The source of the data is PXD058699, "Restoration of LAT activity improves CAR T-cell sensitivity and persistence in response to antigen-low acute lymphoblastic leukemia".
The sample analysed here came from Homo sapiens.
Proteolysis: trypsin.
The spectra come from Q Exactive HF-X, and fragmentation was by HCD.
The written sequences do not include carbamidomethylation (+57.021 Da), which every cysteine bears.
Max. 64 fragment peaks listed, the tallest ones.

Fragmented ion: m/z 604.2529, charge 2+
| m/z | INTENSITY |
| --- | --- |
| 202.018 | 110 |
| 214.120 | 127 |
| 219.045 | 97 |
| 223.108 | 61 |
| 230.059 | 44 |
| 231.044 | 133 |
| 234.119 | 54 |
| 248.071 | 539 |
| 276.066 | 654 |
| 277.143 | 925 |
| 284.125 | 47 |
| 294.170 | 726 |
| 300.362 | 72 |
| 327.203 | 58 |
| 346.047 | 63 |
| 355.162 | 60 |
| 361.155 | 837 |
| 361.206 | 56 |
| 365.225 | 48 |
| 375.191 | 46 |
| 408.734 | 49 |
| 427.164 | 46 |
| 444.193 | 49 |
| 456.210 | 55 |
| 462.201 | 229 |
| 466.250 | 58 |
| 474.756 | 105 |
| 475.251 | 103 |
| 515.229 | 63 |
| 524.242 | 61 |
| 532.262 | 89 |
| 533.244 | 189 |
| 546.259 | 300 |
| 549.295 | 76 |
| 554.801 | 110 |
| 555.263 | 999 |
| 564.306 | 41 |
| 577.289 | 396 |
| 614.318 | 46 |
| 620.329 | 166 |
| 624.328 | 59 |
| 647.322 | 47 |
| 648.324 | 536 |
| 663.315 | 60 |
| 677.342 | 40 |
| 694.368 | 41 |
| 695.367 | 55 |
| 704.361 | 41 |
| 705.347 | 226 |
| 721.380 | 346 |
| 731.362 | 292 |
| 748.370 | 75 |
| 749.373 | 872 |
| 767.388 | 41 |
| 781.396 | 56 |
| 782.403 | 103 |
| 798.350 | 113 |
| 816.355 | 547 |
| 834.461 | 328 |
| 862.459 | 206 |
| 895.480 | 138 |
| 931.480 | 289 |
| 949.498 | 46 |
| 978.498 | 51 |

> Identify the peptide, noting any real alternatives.
1. MR(+6)PGEATLS(ph)C 99%

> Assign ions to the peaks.
248.071 (y2-98), 277.143 (b2-17), 284.125 (int. PGE), 294.170 (b2), 346.047 (y2), 355.162 (int. PGEA), 361.155 (y3-98), 375.191 (b7(2+)), 456.210 (int. PGEAT), 462.201 (y4-98), 515.229 (b9(2+)), 533.244 (y5-98), 549.295 (a5), 555.263 (parent-98(2+)), 577.289 (b5), 620.329 (a6), 648.324 (b6), 721.380 (a7), 731.362 (b7-18), 749.373 (b7), 816.355 (y8-98), 834.461 (a8), 862.459 (b8), 931.480 (b9-98)

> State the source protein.
tRNA (guanine-N(7)-)-methyltransferase non-catalytic subunit WDR4 (WDR4, P57081), residues 403 to 412.

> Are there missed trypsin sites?
No, none.